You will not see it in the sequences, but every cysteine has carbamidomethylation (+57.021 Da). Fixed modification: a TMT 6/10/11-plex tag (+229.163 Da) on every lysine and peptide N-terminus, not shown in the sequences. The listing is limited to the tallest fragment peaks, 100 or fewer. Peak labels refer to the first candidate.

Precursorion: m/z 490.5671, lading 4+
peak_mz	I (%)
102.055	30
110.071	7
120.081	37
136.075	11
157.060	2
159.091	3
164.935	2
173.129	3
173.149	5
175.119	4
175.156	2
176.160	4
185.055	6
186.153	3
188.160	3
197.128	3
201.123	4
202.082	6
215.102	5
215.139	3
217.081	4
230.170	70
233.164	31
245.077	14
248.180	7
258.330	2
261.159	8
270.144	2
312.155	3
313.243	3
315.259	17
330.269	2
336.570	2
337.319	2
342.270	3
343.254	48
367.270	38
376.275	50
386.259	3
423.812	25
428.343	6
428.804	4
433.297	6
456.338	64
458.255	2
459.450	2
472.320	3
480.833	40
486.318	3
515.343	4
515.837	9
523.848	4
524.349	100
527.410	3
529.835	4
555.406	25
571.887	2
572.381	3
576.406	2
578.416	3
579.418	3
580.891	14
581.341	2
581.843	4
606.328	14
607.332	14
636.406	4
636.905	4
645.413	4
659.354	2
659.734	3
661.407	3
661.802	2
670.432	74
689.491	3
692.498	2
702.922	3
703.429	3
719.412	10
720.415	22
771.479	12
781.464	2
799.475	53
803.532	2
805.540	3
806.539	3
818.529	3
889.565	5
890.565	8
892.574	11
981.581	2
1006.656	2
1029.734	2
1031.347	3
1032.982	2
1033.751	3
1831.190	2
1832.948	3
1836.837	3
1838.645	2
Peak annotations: [(102.055, "E immonium"), (173.129, "internal LS-CO"), (201.123, "internal LS"), (202.082, "internal SN"), (215.102, "internal VD"), (217.081, "internal DE-CO"), (230.170, "cleaved tag"), (245.077, "internal DE"), (315.259, "a1"), (343.254, "b1"), (367.270, "y2 2+"), (376.275, "y1"), (423.812, "y3 2+"), (428.343, "a2"), (456.338, "b2"), (472.320, "y4-NH3 2+"), (480.833, "y4 2+"), (515.343, "y5-H2O 2+"), (515.837, "y5-NH3 2+"), (524.349, "y5 2+"), (527.410, "a3"), (555.406, "b3"), (571.887, "y6-H2O 2+"), (572.381, "y6-NH3 2+"), (580.891, "y6 2+"), (636.406, "y7-H2O 2+"), (636.905, "y7-NH3 2+"), (645.413, "y7 2+"), (670.432, "b4"), (702.922, "y8 2+"), (703.429, "y8 2+ M+1"), (771.479, "a5"), (781.464, "b5-H2O"), (799.475, "b5"), (981.581, "b7-H2O")]
Assignment: IIVDELSNLKK
Confidence in the match: firm
Also possible: none found
Elemental formula: C81[13C]12H162N17[15N]3O24 | Calculated mass: 1958.2384 Da | Precursor mass error: +0.4 ppm | Intensity explained: 69% | Bond coverage: 10 of 10 | From protein: Asnsd1 upstream reading frame (Asdurf, A0A494BB10) | Taxon: Mus musculus | Observed mass: 1958.239 Da | Order not shown by the fragments: none

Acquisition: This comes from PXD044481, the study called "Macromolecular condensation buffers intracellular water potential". The sample material stems from Mus musculus. The sample: material: primary lung fibroblasts; tmt channels: control, hypoosmotic, hyperosmotic, low temperature, high temperature (duplicates) mixed in one run. Proteolysis: trypsin. These are HCD spectra acquired on Q Exactive.